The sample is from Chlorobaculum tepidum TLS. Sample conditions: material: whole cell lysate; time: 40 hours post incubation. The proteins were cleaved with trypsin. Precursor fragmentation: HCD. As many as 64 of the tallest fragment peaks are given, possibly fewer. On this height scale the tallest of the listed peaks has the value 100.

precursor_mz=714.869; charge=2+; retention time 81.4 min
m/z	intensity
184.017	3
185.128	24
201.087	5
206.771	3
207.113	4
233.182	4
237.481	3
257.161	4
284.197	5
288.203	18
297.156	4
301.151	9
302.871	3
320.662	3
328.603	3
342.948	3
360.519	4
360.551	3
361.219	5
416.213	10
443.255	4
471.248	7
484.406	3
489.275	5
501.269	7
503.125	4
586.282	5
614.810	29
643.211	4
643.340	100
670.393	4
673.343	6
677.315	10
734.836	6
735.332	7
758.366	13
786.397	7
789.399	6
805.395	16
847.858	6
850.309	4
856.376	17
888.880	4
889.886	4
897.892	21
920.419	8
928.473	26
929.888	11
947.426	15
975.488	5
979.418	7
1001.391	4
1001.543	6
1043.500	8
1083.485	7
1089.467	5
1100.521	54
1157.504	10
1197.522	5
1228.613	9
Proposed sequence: SLKGDGIDPEEIR
Certainty: confident
Other contenders: nothing close
Calculated monoisotopic mass: 1427.7256 Da | Cleavages seen: 7 of 12 | From protein: Transcription termination/antitermination protein NusA (nusA, Q8KFT2) | Location: 504-516 | Organism: Chlorobaculum tepidum | Measured neutral mass: 1427.723 Da | Residues the ladder does not order: S1-L2, G6-I7, P9-E11, I12-R13
Annotated peaks: 643.340 (y(5)), 1100.521 (y(10)), 614.810 (y(11)++), 928.473 (y(8)), 288.203 (y(2)), 758.366 (y(6)), 1228.613 (y(11)), 301.151 (int KGD), 1043.500 (y(9)), 1083.485 (y(10)-NH3), 501.269 (b(5)), 786.397 (b(8))